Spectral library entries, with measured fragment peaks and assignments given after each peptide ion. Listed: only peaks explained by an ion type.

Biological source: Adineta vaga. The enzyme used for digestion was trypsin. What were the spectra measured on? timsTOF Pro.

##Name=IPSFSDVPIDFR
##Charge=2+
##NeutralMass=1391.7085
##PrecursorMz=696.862
1392.717 [73] "parent+", 1279.636 [100] "y11+", 1182.578 [30] "y10+"
1095.547 [23] "y9+", 1071.538 [3] "b10+", 948.478 [28] "y8+"
861.446 [22] "y7+", 746.420 [21] "y6+", 746.377 [13] "b7+"
647.352 [57] "y5+", 647.307 [8] "b6+", 633.286 [14] "internal PSFSDV"
630.322 [5] "y5-NH3+", 437.170 [4] "internal SFSD", 350.134 [3] "internal FSD"
322.185 [19] "y2+", 298.176 [3] "b3+"
Probability: 0.99

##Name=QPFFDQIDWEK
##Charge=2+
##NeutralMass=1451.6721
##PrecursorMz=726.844
1324.614 [28] "y10+", 1227.566 [33] "y9+", 1159.508 [20] "b9-H2O+"
1080.505 [64] "y8+", 973.435 [52] "b8-H2O+", 933.435 [100] "y7+"
916.401 [20] "y7-NH3+", 859.401 [18] "b7-NH3+", 818.403 [52] "y6+"
801.379 [18] "y6-NH3+", 690.347 [54] "y5+", 635.282 [29] "b5+"
618.258 [54] "b5-NH3+", 577.262 [71] "y4+", 503.229 [19] "b4-NH3+"
462.235 [36] "y3+", 276.154 [20] "y2+"
Probability: 0.99

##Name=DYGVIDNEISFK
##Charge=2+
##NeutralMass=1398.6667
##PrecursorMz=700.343
1121.585 [39] "y10+", 1064.560 [16] "y9+", 965.495 [100] "y8+"
852.409 [67] "y7+", 737.388 [11] "y6+", 623.334 [7] "y5+"
524.265 [5] "y9-NH3++", 494.299 [5] "y4+", 435.189 [11] "b4+"
407.196 [12] "a4+", 381.214 [14] "y3+", 357.180 [4] "internal NEI"
339.166 [6] "internal NEI-H2O", 336.120 [54] "b3+", 279.098 [17] "b2+"
251.103 [30] "a2+"
Probability: 0.99

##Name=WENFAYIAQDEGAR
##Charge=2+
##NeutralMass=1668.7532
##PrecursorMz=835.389
1465.687 [15] "y13-H2O+", 1093.531 [36] "y10+", 1022.490 [36] "y9+"
859.431 [48] "y8+", 746.343 [100] "y7+", 675.301 [19] "y6+"
648.277 [17] "b5+", 620.282 [22] "a5+", 547.243 [22] "y5+"
430.176 [29] "b3+"
Probability: 0.99

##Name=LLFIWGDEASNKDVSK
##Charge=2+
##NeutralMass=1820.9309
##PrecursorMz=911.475
1595.774 [48] "y14+", 1448.702 [28] "y13+", 1335.619 [100] "y12+"
1149.537 [47] "y11+", 902.462 [14] "parent-H2O++", 848.452 [18] "y8+"
845.453 [10] "b7+", 777.408 [12] "y7+", 730.434 [11] "b6+"
673.402 [24] "b5+", 448.242 [15] "y4+", 374.245 [19] "b3+"
227.179 [12] "b2+"
Probability: 0.99